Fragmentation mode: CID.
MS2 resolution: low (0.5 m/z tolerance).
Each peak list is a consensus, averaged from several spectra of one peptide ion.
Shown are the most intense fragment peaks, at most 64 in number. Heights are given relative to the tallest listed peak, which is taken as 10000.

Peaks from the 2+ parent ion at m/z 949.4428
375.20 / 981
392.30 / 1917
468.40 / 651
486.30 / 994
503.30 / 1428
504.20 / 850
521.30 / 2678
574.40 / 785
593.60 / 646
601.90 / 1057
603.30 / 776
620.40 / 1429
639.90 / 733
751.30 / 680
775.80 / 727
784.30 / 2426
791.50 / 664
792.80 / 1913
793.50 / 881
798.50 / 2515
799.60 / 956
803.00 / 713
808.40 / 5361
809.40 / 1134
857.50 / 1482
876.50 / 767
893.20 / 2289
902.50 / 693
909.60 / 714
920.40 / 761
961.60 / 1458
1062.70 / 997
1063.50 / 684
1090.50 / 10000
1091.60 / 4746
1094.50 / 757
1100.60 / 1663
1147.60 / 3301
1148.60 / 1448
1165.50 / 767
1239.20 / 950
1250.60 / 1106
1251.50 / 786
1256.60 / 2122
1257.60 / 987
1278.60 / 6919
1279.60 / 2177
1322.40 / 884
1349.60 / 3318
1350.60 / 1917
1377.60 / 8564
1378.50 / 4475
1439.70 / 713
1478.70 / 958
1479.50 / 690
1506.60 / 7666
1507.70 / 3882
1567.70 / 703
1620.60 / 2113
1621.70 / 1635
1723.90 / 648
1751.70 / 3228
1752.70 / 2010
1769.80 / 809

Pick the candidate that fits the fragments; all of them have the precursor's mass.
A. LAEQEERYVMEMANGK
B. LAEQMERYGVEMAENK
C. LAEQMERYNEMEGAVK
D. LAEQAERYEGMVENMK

D. The b and y ions that match come to 7 for A, 5 for B, 7 for C and 22 for D.

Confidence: confident, 99%
Fragment ions:
392.30: y3
521.30: y4
620.40: y5
751.30: y6
808.40: y7
1100.60: y9
1256.60: y10
792.80: y13++
857.50: y14++
893.20: y15++
798.50: b7
961.60: b8
1090.50: b9
1147.60: b10
574.40: b10++
1278.60: b11
639.90: b11++
1377.60: b12
1506.60: b13
1620.60: b14
1751.70: b15
876.50: b15++
375.20: y3-NH3
503.30: y4-H2O
603.30: y5-NH3
791.50: y7-NH3
920.40: y8-NH3
1439.70: y12-NH3
1567.70: y13-NH3
1250.60: a11
1478.70: a13
1723.90: a15
799.60: b7 13C
809.40: y7 13C
1091.60: b9 13C
1148.60: b10 13C
1257.60: y10 13C
1279.60: b11 13C
1378.50: b12 13C
1507.70: b13 13C
1621.70: b14 13C
1752.70: b15 13C